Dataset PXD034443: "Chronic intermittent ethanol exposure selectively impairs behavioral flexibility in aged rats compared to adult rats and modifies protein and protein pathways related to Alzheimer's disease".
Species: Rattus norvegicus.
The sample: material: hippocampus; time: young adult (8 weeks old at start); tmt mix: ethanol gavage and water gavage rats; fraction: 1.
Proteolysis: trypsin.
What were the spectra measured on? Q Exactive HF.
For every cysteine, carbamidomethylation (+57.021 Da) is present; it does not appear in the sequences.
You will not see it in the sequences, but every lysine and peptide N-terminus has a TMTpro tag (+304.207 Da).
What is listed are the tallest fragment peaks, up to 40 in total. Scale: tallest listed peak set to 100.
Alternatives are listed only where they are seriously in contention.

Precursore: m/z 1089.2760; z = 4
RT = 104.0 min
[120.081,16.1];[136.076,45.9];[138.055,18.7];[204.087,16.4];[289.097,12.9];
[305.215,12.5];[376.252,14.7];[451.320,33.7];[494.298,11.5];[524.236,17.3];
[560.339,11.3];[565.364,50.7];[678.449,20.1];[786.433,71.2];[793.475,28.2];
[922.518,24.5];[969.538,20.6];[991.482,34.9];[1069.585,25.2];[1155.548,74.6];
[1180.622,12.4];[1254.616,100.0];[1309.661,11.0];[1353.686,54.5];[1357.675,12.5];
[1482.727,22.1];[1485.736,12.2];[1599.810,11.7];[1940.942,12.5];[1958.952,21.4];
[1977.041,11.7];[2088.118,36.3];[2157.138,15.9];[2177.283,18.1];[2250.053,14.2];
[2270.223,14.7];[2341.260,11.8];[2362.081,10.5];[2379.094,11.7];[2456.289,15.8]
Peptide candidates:
- SPLTICYPEYAGSNTYEEAAAYIQCQFEDLNK	0.90
Mods: only the fixed ones; Formula: C181[13C]14H291N41[15N]4O63S2; Monoisotopic mass: 4353.0743 Da; Mass error: +0.1 ppm; Intensity explained: 35%; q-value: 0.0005; Protein match: Guanine nucleotide-binding protein G(i) subunit alpha-1 (Gnai1, P10824); Position in protein: 281-312; Taxon: Rattus norvegicus; Precursor neutral mass: 4353.075 Da
What each peak is:
[120.081,16.1] imm. F;[136.076,45.9] imm. Y;[138.055,18.7] unknown;[204.087,16.4] unknown;[289.097,12.9] unknown;
[305.215,12.5] tag ion;[376.252,14.7] unknown;[451.320,33.7] y1+;[494.298,11.5] unknown;[524.236,17.3] unknown;
[560.339,11.3] unknown;[565.364,50.7] y2+;[678.449,20.1] y3+;[786.433,71.2] unknown;[793.475,28.2] y4+;
[922.518,24.5] y5+;[969.538,20.6] unknown;[991.482,34.9] unknown;[1069.585,25.2] y6+;[1155.548,74.6] unknown;
[1180.622,12.4] y7-NH3+;[1254.616,100.0] unknown;[1309.661,11.0] unknown;[1353.686,54.5] unknown;[1357.675,12.5] y8+;
[1482.727,22.1] unknown;[1485.736,12.2] y9+;[1599.810,11.7] b11+;[1940.942,12.5] b15-H2O+;[1958.952,21.4] b15+;
[1977.041,11.7] unknown;[2088.118,36.3] unknown;[2157.138,15.9] unknown;[2177.283,18.1] unknown;[2250.053,14.2] unknown;
[2270.223,14.7] unknown;[2341.260,11.8] unknown;[2362.081,10.5] b18-H2O+;[2379.094,11.7] unknown;[2456.289,15.8] unknown